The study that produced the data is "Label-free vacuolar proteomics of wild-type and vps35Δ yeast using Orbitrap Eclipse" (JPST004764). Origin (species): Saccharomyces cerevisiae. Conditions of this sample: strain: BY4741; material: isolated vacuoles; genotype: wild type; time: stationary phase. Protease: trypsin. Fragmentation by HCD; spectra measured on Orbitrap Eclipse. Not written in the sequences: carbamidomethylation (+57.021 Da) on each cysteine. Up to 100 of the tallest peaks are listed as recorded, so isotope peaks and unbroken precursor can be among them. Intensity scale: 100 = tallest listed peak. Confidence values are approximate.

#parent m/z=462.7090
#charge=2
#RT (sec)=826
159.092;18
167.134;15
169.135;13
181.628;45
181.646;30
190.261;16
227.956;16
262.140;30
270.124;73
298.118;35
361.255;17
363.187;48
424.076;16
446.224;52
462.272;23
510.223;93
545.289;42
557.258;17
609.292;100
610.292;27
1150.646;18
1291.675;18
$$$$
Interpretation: EWVM[Oxidation]TDK
Chance of being right: 99%
Modifications: oxidation on M4; Matched intensity: 58%; Backbone bonds with an ion: 4 of 6; Protein's organism: Saccharomyces cerevisiae; Observed mass: 923.403 Da; Order not shown by the fragments: E1-W2, D6-K7
Assigned peaks: 159.092 immonium W; 262.140 y2; 298.118 b2-H2O; 363.187 y3; 446.224 y4-CH4SO; 510.223 y4; 545.289 y5-CH4SO; 609.292 y5; 610.292 y5 isotope